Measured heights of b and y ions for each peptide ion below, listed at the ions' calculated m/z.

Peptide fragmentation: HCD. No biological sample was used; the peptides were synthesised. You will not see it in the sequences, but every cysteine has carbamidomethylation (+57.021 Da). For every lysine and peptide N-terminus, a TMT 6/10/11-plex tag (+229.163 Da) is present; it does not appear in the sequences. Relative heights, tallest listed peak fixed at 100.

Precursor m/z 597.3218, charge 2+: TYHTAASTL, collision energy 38
132.102   4 y1
233.150   17 y2
320.182   2 y3
331.218   7 b1
366.698   100 b4 2+
402.216   65 b5 2+
437.735   52 b6 2+
481.251   11 b7 2+
494.281   36 b2
531.775   2 b8 2+
631.340   29 b3
732.388   13 b4
803.425   13 b5
874.462   9 b6
961.494   3 b7

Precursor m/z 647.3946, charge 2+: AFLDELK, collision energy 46
301.207   100 b1
376.276   42 y1
448.276   51 b2
489.360   19 y2
561.360   12 b3
618.402   15 y3
676.387   51 b4
733.429   8 y4
805.429   14 b5
846.513   4 y5
918.513   2 b6
993.582   3 y6

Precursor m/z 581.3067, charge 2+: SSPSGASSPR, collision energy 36
175.119   99 y1
272.172   26 y2
317.202   61 b1
404.234   72 b2
645.341   25 b5
716.378   51 b6
758.379   100 y8
803.410   61 b7
845.411   57 y9
890.442   97 b8

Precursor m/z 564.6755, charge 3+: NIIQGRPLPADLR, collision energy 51
175.119   68 y1
288.203   100 y2
344.213   58 b1
403.230   2 y3
456.285   4 b6 2+
457.297   45 b2
504.811   1 b7 2+
561.353   3 b8 2+
570.381   16 b3
571.320   4 y5
684.404   1 y6
698.440   5 b4
755.461   4 b5
781.457   5 y7
937.558   2 y8

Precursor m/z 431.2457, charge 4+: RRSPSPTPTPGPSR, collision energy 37
175.119   14 y1
180.106   3 y3 2+
257.143   20 y5 2+
262.151   4 y2
271.690   2 b2 2+
271.835   6 b5 3+
304.186   4 b6 3+
315.206   1 b3 2+
337.868   15 b7 3+
356.193   3 y7 2+
359.204   25 y3
370.219   4 b8 3+
386.271   2 b1
407.248   9 b5 2+
416.225   54 y4
455.775   4 b6 2+
506.298   43 b7 2+
513.278   100 y5
554.825   3 b8 2+
605.349   5 b9 2+
614.326   3 y6
711.378   3 y7

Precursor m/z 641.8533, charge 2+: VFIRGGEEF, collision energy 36
166.086   62 y1
295.129   6 y2
329.239   91 b1
373.250   48 b4 2+
401.760   6 b5 2+
430.271   11 b6 2+
476.307   100 b2
494.793   86 b7 2+
538.214   2 y5
559.314   80 b8 2+
589.391   74 b3
694.315   18 y6
807.400   42 y7
954.468   91 y8
988.578   5 b7
1117.620   3 b8

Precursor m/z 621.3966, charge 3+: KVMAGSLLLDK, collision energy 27
294.218   3 b1 2+
302.697   3 y3 2+
343.752   6 b2 2+
376.276   34 y1
409.272   11 b3 2+
444.791   11 b4 2+
473.301   6 b5 2+
491.303   37 y2
516.817   20 b6 2+
573.359   67 b7 2+
604.387   53 y3
629.901   100 b8 2+
686.444   41 b9 2+
717.471   29 y4
743.957   38 b10 2+
817.537   5 b3
830.555   4 y5
974.608   3 y7
1045.646   4 y8

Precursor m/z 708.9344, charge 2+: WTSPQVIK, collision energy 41
376.276   100 y1
416.250   71 b1
489.360   59 y2
517.297   49 b2
588.428   34 y3
604.329   54 b3
716.487   8 y4
813.540   75 y5
829.441   42 b5
928.509   29 b6
1001.619   26 y7
1041.593   11 b7

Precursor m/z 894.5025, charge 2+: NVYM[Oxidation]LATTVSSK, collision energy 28
344.213   63 b1
376.276   33 y1
443.282   100 b2
463.308   39 y2
550.340   80 y3
606.345   48 b3
649.408   36 y4
750.456   46 y5
753.380   29 b4
851.504   64 y6
866.464   42 b5
922.541   71 y7
937.501   30 b6
1035.625   28 y8
1038.549   16 b7
1139.597   15 b8
1182.660   22 y9
1238.665   15 b9
1325.697   13 b10
1345.724   34 y10